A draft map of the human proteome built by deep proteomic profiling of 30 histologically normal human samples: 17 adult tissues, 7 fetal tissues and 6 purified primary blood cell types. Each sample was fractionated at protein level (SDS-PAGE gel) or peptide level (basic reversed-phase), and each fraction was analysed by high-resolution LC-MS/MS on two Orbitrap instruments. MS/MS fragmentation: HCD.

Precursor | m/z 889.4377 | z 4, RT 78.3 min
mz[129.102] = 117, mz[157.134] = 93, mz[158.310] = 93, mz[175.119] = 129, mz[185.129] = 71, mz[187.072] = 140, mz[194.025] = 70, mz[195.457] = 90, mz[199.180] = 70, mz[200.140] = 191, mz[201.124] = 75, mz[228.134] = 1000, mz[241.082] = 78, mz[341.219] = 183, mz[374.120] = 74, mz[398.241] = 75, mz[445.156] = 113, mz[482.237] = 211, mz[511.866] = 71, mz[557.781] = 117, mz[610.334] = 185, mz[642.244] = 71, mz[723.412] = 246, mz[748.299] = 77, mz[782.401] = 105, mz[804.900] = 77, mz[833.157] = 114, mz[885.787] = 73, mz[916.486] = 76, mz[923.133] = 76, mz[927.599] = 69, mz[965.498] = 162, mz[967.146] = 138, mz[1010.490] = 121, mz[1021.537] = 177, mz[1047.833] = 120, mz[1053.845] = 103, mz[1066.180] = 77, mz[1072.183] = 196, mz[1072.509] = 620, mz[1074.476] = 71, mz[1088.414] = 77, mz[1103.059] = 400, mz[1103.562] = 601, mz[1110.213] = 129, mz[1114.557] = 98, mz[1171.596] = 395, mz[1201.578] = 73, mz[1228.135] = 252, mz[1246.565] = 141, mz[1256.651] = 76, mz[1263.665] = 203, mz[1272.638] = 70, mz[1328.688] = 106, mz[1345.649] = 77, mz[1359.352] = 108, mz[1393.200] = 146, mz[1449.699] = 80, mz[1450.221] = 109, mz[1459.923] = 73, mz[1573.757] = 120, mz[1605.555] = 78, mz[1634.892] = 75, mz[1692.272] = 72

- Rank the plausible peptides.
  [+43.0058]-ALLGEEDEEALHYLTRVEVTEFEDIKSGYR
Conf.: high

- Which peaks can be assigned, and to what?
  175.12 is y1, 482.24 is y4, 610.33 is y5, 723.41 is y6, 1114.56 is y9, 557.78 is y9++, 1021.54 is y17++, 1103.06 is y18++, 1171.60 is y19++, 1228.14 is y20++, 1263.67 is y21++, 885.79 is y22+++, 1450.22 is y24++, 967.15 is y24+++, 1072.18 is y27+++, 228.13 is b2, 341.22 is b3, 398.24 is b4, 200.14 is a2, 157.13 is internal AL-CO, 185.13 is internal AL, 187.07 is internal GE, 201.12 is internal VT, 374.12 is internal EED, 445.16 is internal DEEA, 1072.51 is y27+++ 13C, 1103.56 is y18++ 13C